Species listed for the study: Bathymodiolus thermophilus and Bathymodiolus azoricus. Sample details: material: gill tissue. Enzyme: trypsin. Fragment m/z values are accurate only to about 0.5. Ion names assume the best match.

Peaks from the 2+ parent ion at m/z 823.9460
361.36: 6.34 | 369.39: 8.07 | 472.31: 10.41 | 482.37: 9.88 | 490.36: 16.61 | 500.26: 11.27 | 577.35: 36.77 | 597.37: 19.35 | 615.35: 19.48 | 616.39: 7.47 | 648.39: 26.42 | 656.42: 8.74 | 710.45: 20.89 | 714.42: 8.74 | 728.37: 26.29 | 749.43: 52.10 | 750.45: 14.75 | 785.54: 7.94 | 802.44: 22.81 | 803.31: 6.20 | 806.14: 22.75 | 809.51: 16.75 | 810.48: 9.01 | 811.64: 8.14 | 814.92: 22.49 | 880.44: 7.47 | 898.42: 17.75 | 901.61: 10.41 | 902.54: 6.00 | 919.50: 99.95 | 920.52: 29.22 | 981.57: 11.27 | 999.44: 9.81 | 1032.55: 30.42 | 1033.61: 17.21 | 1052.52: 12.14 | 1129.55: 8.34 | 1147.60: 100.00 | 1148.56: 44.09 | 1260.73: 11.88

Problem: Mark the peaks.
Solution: y3 361.36, a5 or y4-H2O 472.31, b5-H2O 482.37, y4 490.36, b5 500.26, y5 577.35, b6-H2O 597.37, b6 615.35, b6 isotope 616.39, y6 648.39, b7-H2O 710.45, b7 728.37, y7 749.43, y7 isotope 750.45, y8-H2O 802.44, y8-H2O isotope 803.31, b8-H2O 809.51, b8-H2O isotope 810.48, prec-H2O++ 814.92, b9-H2O 880.44, b9 898.42, y9 919.50, y9 isotope 920.52, b10-H2O 981.57, b10 999.44, y10 1032.55, y10 isotope 1033.61, b11-H2O 1052.52, y11-H2O or a12 1129.55, y11 1147.60, y11 isotope 1148.56, y12 1260.73

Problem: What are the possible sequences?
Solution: IGDTIDIVATASETLK (near certain)

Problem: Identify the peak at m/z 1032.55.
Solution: m/z 1032.55 is assigned as y10, that is, the last 10 residues (IVATASETLK), charge 1+.

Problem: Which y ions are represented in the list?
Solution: y3, y4, y5, y6, y7, y9, y10, y11 and y12.